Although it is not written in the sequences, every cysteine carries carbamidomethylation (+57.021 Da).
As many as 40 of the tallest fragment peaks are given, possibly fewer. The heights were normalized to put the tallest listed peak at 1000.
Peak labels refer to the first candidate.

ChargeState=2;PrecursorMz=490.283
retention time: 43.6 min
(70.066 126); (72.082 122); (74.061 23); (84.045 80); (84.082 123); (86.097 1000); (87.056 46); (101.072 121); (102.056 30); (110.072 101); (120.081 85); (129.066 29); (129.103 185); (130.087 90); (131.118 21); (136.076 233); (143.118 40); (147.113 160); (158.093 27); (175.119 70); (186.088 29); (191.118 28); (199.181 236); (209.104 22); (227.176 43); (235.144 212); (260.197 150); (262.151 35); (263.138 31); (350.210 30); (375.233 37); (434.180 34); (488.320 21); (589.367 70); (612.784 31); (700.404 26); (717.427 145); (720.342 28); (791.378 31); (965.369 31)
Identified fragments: y1 +R at 175.119; y2 +S at 262.151; y3 +L at 375.233; y4 +L at 488.320; y5 +T at 589.367; y6 +Q at 717.427; b2 +YV at 263.138; y1-NH3 at 158.093; y6-H2O++ at 350.210; b6-H2O at 700.404; a2 at 235.144; int LL-CO at 199.181; int LL at 227.176; V immonium at 72.082; T immonium at 74.061; Q-NH3 immonium at 84.045; L/I immonium at 86.097; Q immonium at 101.072; Y immonium at 136.076
Assignment: YVQTLLSR [99%]
Formula: C44H74N12O13
Theoretical neutral mass: 978.5498 Da
Bond coverage: 6 of 7
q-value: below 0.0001
From protein: Polysaccharide biosynthesis protein CapD (Pden_0093, A1AY66)
Position in protein: 20-27
Organism: Paracoccus denitrificans

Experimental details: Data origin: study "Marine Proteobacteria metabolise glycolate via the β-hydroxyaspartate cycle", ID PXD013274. This sample is of Paracoccus denitrificans PD1222 origin. Experimental condition: strain: PD1222; material: cells; time: mid-exponential phase; extract: SDS lysate, tryptic peptides (SP3). The proteins had been digested by trypsin. Note that the instrument was Q Exactive.